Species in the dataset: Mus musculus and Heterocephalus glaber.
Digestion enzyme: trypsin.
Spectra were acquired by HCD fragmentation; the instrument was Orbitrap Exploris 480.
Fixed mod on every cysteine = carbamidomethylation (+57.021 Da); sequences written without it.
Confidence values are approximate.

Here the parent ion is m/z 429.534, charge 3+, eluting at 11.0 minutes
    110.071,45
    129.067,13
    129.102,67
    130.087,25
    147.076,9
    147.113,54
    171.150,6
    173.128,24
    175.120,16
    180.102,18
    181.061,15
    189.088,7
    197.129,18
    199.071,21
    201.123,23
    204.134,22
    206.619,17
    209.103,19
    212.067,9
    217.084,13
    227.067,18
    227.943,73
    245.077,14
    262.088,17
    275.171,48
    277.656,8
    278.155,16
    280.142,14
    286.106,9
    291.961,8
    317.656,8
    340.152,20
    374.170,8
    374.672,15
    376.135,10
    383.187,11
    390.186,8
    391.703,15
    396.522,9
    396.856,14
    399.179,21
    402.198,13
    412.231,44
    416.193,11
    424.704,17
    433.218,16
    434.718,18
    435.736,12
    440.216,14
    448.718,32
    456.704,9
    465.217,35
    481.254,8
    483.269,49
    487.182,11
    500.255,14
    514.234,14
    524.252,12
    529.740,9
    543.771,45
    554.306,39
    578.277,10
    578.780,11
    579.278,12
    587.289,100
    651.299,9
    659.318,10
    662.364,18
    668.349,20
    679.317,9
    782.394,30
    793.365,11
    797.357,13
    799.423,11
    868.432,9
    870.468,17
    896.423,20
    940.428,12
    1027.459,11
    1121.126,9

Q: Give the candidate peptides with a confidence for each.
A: EDLM[+15.9949]NNAAHAGK
Assignment confidence: confident

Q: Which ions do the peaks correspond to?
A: 129.102 [y1-H2O+]; 147.113 [y1+]; 483.269 [y5+]; 275.171 [y3+]; 110.071 [imm H]; 412.231 [y4+]; 554.306 [y6+]; 465.217 [y9++]; 782.394 [y8+]; 130.087 [y1-NH3+]; 204.134 [y2+]; 668.349 [y7+]; 340.152 [b3-H2O+]; 227.067 [b2-H2O+]; 206.619 [y4++]; 433.218 [y9-CH4SO++]; 391.703 [y8++]; 280.142 [int(AAH)]; 245.077 [b2+]; 217.084 [a2+]; 579.278 [y11++]; 487.182 [b4-H2O+]; 383.187 [y8-NH3++]; 456.704 [y9-NH3++]; 277.656 [y6++]

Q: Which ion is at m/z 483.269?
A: m/z 483.269: y5+, the last 5 residues (AHAGK), charge 1+.

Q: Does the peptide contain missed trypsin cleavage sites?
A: No site was missed.